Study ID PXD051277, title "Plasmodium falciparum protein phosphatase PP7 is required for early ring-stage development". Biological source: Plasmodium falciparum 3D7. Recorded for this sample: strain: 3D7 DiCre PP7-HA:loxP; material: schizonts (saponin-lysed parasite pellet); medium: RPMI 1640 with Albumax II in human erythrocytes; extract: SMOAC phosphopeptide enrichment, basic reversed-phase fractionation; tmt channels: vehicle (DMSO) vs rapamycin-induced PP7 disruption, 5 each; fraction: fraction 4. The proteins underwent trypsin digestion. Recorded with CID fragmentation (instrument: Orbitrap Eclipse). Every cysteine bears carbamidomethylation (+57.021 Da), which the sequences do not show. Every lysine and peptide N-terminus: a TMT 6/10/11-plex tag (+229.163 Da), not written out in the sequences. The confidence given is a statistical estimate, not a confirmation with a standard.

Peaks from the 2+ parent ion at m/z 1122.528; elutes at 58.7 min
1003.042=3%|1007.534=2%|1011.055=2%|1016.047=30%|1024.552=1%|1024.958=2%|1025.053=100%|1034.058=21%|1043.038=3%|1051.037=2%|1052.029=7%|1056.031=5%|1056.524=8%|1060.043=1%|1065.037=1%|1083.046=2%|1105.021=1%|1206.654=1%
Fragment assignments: no assignments
Interpretation: ELNYVNSRS[Phospho]NS[Phospho]NTK 15%; ELNYVNS[Phospho]RSNS[Phospho]NTK 10%; ELNYVNS[Phospho]RS[Phospho]NSNTK 10%; ELNYVNSRS[Phospho]NSNT[Phospho]K 5%
Precursor neutral mass: 2243.041 Da